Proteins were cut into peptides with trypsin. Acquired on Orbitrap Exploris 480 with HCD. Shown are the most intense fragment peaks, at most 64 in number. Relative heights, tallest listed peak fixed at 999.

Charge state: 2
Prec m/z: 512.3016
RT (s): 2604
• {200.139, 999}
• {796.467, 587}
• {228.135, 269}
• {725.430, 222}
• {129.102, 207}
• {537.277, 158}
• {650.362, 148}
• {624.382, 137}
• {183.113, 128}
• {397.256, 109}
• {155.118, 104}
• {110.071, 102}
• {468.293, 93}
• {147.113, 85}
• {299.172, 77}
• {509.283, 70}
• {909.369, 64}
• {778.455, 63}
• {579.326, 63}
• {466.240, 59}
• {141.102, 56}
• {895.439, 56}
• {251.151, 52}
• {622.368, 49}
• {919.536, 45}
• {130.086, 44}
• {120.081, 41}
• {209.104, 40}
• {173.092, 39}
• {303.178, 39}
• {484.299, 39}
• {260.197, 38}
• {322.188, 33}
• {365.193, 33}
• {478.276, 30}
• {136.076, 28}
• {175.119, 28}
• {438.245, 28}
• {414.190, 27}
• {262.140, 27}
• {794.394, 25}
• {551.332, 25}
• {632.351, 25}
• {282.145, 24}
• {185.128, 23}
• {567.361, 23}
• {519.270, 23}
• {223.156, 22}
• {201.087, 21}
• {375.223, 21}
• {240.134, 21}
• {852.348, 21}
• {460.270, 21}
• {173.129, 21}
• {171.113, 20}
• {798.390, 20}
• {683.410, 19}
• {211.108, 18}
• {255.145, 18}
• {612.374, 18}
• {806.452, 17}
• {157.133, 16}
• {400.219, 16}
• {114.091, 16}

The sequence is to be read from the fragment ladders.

From precursor m/z 512.3016 and charge 2+, the neutral mass comes to 1022.589 Da.

Reading the y ions from the C-terminus, with water plus a proton (19.018) as the start:
y1 147.113: +128.095 = K
y2 260.197: +113.084 = L/I
y3 397.256: +137.059 = H
y4 468.293: +71.037 = A
y5 567.361: +99.068 = V
y6 624.382: +57.021 = G
y7 725.430: +101.048 = T
y8 796.467: +71.037 = A
The whole peptide (MH+) lies 227.13 above the last y ion, matching maybe A + R, or L/I + N, or Q + V; order not shown

The b ions, taken from the N-terminus, build up from a proton (1.007):
b2 228.135: +227.128 = maybe A + R, or L/I + N, or Q + V; order not shown
b3 299.172: +71.037 = A
b4 400.219: +101.047 = T

These singly charged ions give only part of the sequence: [gap 227.128]ATGVAHLK. Any L could be I.

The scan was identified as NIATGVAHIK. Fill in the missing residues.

Gap 227.128 -> NI (227.127)
Whole peptide: calculated 1022.587 Da, measured 1022.589.

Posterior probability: 0.99
Peak labels: 147.113 [y1]; 260.197 [y2]; 397.256 [y3]; 468.293 [y4]; 567.361 [y5]; 624.382 [y6]; 725.430 [y7]; 796.467 [y8]; 228.135 [b2]; 299.172 [b3]; 400.219 [b4]; 129.102 [y1-H2O]; 130.086 [y1-NH3]; 778.455 [y8-H2O]; 211.108 [b2-NH3]; 282.145 [b3-NH3]; 200.139 [a2]; 157.133 [IA-CO internal]; 171.113 [VA internal]; 173.092 [AT internal]; 185.128 [IA internal]; 209.104 [AH internal]; 223.156 [HI-CO internal]; 251.151 [HI internal]; 322.188 [AHI internal]; 365.193 [GVAH internal]; 110.071 [imm. H]